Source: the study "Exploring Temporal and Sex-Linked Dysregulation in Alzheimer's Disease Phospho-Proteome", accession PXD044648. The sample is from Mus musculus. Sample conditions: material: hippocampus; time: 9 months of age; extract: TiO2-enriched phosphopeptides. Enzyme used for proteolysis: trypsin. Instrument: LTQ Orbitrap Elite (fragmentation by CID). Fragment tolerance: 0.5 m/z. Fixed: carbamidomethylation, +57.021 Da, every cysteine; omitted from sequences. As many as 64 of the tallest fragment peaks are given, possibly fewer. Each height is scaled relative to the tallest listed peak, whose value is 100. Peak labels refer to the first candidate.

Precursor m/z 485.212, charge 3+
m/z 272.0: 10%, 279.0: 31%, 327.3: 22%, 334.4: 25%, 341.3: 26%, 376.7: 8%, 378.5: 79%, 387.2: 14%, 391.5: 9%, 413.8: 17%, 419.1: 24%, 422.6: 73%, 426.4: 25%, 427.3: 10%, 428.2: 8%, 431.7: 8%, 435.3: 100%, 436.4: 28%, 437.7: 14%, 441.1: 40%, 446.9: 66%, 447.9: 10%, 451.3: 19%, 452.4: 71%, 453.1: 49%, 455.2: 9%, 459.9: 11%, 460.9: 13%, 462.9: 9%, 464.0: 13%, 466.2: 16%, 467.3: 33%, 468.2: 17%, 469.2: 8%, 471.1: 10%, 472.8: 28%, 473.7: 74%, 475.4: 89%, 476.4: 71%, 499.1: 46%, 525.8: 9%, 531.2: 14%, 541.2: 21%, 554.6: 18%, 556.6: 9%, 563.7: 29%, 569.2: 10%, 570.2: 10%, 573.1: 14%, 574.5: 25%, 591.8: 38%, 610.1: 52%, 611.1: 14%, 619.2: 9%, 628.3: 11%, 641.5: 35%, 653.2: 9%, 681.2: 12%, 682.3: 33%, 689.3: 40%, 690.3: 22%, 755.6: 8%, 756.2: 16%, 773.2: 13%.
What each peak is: y(6) at 610.1 | y(7) +A at 681.2 | y(7)^2+ at 341.3 | y(8)^2+ +A at 376.7 | y(9)^2+ +E at 441.1 | y(11)^2+ +AE at 541.2 | y(12)^2+ +T at 591.8 | y(13)^2+ +V at 641.5 | b(3) +GDV at 272.0 | b(6) +TAE at 573.1 | b(8) +EA at 773.2 | b(8)^2+ at 387.2 | b(9)^2+ +A at 422.6 | b(10)^2+ +G at 451.3 | y(5)-H3PO4 at 455.2 | prec-H3PO4^3+ at 452.4 | y(6) isotope at 611.1
Proposed sequence: GDVTAEEAAGAS(ph)PAK (0.99)
Modifications: phosphorylation on S12
Formula: C56H93N16O27P
Explained intensity: 27%
Backbone bonds with an ion: 8 of 14
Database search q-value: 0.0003
Protein: MARCKS-related protein (Marcksl1, P28667)
Taxon: Mus musculus
Measured neutral mass: 1452.614 Da
Order not fixed by the main ion series: G1-D2, A5-E6, A11-K15